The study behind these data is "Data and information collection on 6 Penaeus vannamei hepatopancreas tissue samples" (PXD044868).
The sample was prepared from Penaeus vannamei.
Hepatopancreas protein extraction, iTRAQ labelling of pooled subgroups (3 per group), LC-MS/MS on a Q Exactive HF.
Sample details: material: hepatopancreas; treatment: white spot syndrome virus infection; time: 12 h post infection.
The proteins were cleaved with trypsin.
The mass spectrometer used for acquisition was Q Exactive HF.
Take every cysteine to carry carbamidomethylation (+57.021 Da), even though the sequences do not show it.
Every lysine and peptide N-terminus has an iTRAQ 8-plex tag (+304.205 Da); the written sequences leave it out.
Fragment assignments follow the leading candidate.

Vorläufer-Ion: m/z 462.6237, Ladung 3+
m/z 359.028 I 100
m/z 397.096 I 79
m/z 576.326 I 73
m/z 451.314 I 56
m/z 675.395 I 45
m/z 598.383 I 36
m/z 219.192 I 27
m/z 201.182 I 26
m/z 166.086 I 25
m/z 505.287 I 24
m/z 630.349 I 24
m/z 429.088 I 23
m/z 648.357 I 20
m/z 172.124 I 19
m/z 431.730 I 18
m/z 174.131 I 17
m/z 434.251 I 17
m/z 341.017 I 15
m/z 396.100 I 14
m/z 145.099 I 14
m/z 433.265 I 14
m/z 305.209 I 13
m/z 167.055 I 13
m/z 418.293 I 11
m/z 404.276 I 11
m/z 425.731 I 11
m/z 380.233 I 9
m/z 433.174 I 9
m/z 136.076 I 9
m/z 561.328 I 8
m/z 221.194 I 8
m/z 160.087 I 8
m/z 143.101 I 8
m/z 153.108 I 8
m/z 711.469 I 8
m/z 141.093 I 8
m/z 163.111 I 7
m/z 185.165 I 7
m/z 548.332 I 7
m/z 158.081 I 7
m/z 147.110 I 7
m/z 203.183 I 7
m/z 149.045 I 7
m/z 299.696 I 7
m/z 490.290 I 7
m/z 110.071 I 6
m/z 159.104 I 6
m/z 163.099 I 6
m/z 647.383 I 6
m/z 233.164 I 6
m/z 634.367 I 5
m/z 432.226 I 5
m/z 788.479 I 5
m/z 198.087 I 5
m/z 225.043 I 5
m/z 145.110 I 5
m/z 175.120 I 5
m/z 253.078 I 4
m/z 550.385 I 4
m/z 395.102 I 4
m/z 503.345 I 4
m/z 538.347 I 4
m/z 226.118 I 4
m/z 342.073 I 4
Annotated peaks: 299.70: y(2)^2, 305.21: tag ion, 434.25: b(1), 451.31: y(1), 505.29: b(2), 548.33: a(3), 576.33: b(3), 598.38: y(2), 675.40: b(4), 711.47: y(3), 788.48: b(5)
Proposed peptides:
1. EAAVIFK - 0.99
Elemental formula: C51[13C]14H108N14[15N]2O16 | Intensity explained: 30% | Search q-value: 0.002 | Source protein: Lysosomal protein NCU-G1 (C7M84_024162, A0A3R7QY22) | Position in protein: 160-166 | Species: Penaeus vannamei | Neutral mass: 1384.849 Da